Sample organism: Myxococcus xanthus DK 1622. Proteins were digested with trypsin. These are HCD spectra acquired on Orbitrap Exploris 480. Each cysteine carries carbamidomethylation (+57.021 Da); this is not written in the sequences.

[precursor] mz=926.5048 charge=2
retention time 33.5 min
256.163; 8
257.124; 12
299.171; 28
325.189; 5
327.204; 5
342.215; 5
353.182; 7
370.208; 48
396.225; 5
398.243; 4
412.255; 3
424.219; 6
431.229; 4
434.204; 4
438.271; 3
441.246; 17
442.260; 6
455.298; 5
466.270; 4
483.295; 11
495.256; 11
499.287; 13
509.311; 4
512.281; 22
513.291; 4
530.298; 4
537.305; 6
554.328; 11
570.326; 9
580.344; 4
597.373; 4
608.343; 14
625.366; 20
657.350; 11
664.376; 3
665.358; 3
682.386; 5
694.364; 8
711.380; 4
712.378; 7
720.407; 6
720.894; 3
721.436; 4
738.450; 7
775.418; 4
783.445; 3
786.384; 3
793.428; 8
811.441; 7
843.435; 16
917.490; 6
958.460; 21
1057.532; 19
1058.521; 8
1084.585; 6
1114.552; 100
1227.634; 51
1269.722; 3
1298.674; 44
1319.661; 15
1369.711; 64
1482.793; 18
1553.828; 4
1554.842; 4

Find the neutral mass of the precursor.
First m/z − 1.00728, then × 2: 1850.995 Da.

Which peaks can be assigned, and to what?
1114.552: y11
1369.711: y14
1227.634: y12
370.208: b4
1298.674: y13
299.171: b3
958.460: y9
625.366: b7
1057.532: y10
1482.793: y15
843.435: y8
608.343: b7-NH3
499.287: y5
257.124: internal-NAA
657.350: y7
554.328: b6
483.295: b5
570.326: y6
256.163: internal-AAI
353.182: b4-NH3
738.450: b8
537.305: b6-NH3
917.490: parent-H2O(2+)
342.215: a4
455.298: a5
327.204: y3-H2O
466.270: b5-NH3
1554.842: y16 M+1
1553.828: y16
597.373: a7

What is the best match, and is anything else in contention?
INAAIAALGVDWSAGPTPK
Chance of being right: 98%